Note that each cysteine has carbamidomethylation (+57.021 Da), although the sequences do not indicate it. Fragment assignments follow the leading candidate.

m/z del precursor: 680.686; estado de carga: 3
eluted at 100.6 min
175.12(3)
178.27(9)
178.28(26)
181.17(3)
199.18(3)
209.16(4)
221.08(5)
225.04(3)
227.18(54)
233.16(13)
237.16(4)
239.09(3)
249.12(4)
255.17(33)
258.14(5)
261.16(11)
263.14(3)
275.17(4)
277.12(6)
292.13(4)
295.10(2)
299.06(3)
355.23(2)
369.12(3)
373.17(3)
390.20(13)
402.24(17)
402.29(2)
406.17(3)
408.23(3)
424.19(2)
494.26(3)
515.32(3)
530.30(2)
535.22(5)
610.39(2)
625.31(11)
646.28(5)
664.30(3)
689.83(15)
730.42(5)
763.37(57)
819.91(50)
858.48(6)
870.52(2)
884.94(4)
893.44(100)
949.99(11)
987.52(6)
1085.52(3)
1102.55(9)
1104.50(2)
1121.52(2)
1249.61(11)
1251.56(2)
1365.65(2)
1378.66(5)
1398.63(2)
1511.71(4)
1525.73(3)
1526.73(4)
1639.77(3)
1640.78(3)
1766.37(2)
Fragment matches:
227.18 a2
233.16 internal-LF-CO
237.16 b2-H2O
249.12 internal-FE-CO
255.17 b2
258.14 y2-NH3
261.16 internal-LF
275.17 y2
277.12 internal-FE
402.24 b3
408.23 internal-FLF
424.19 internal-FEF
494.26 y8++
515.32 b4
625.31 y10++
689.83 y11++
730.42 y6
763.37 y12++
819.91 y13++
858.48 y7
884.94 y14-NH3++
893.44 y14++
949.99 y15++
987.52 y8
1085.52 y9-NH3
1102.55 y9
1249.61 y10
1378.66 y11
1525.73 y12
1526.73 y12 13C
Possible sequences:
* (+42.01)-VLFLFEFDEQGRELQK 0.80
Observed mass: 2039.036 Da

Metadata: Digest: trypsin. MS used: Orbitrap Fusion Lumos.